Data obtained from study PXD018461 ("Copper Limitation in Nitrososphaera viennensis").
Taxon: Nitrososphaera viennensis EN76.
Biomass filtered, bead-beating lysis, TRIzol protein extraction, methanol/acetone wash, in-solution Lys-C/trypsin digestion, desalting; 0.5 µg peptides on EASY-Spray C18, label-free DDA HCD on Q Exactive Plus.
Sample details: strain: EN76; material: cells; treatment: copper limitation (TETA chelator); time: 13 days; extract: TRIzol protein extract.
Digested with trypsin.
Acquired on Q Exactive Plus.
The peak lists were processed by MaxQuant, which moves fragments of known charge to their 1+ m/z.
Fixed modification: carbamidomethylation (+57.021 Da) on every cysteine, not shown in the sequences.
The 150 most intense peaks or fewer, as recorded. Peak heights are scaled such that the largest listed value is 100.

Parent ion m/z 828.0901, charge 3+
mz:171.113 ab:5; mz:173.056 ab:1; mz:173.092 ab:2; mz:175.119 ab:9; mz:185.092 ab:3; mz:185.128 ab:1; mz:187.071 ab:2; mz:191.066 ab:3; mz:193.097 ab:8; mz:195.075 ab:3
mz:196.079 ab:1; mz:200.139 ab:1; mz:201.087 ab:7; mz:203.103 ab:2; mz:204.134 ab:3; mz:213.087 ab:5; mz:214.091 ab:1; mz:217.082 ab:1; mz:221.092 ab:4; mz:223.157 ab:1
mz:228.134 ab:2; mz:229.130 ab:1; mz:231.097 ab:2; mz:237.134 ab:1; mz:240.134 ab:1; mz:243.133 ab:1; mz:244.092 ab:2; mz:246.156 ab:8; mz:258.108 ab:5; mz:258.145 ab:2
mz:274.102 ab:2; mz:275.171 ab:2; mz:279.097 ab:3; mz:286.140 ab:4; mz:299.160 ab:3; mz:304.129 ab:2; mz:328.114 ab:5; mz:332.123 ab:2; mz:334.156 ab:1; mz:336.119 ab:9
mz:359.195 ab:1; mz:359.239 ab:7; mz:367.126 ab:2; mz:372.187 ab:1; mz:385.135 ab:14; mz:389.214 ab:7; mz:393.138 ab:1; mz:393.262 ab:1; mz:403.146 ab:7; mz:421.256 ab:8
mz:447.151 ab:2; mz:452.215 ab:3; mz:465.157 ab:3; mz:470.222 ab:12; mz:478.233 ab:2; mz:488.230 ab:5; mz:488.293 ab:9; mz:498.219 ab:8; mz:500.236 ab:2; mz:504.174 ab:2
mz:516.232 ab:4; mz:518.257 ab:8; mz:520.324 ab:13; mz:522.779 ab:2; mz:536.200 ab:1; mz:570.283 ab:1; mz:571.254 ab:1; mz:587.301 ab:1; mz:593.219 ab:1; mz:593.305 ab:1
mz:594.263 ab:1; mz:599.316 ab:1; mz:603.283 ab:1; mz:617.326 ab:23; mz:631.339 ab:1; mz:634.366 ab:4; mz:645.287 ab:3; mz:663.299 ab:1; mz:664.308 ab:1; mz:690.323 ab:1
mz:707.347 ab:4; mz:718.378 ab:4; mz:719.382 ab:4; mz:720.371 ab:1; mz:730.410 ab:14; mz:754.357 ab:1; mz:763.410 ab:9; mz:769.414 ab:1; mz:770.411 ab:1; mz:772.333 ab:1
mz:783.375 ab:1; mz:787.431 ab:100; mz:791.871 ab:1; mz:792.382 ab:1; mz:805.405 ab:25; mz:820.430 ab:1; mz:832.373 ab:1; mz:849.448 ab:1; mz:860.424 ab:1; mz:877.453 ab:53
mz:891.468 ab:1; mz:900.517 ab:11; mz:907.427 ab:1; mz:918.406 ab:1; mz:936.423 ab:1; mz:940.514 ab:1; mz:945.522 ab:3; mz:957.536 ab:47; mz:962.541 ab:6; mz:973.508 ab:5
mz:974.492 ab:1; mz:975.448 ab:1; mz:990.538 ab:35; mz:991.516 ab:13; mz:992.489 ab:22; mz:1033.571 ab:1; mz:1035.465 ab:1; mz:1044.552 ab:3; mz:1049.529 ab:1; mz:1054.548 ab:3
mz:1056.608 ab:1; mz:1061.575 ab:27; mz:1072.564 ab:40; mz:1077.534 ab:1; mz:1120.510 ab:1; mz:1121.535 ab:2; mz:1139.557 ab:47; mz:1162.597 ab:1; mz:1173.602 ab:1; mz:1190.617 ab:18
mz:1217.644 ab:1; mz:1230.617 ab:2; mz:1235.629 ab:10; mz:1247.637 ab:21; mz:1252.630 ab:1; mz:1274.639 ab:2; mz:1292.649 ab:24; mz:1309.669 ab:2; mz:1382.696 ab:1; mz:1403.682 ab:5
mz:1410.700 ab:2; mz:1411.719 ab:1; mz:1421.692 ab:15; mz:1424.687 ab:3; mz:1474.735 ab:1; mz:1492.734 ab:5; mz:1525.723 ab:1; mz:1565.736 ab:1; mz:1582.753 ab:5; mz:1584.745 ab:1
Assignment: AVIHVNENLAEGYDGLGLEELAR
ID confidence: secure, 99%
Modified residues: none | Elemental formula: C108H172N30O37 | Error: -0.6 ppm | Explained intensity: 68% | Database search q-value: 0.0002
Peak identities:
- 175.12: y1
- 246.16: y2
- 359.24: y3
- 617.33: y5
- 730.41: y6
- 787.43: y7
- 900.52: y8
- 957.54: y9
- 1072.56: y10
- 1235.63: y11
- 1292.65: y12
- 1421.69: y13
- 1492.73: y14
- 860.42: y16^2+
- 171.11: b2
- 421.26: b4
- 520.32: b5
- 634.37: b6
- 763.41: b7
- 877.45: b8
- 990.54: b9
- 1061.58: b10
- 1190.62: b11
- 1247.64: b12
- 1410.70: b13
- 1525.72: b14
- 1582.75: b15
- 791.87: b15^2+
- 229.13: y2-NH3
- 599.32: y5-H2O
- 769.41: y7-H2O
- 770.41: y7-NH3
- 940.51: y9-NH3
- 1054.55: y10-H2O
- 1274.64: y12-H2O
- 1403.68: y13-H2O
- 973.51: b9-NH3
- 1044.55: b10-NH3
- 522.78: b10-NH3^2+
- 587.30: b11-NH3^2+
- 1230.62: b12-NH3
- 754.36: b14-H2O^2+
- 1565.74: b15-NH3
- 393.26: a4
- 962.54: a9
- 173.06: internal DG
- 173.09: internal AE-CO
- 185.13: internal LA
- 187.07: internal EG
- 193.10: internal GY-CO
- 200.14: internal NL-CO
- 201.09: internal AE
- 221.09: internal GY
- 228.13: internal NL
- 237.13: internal HV
- 243.13: internal LE
- 244.09: internal NE
- 258.11: internal AEG
- 279.10: internal YD
- 286.14: internal DGL
- 336.12: internal GYD
- 393.14: internal GYDG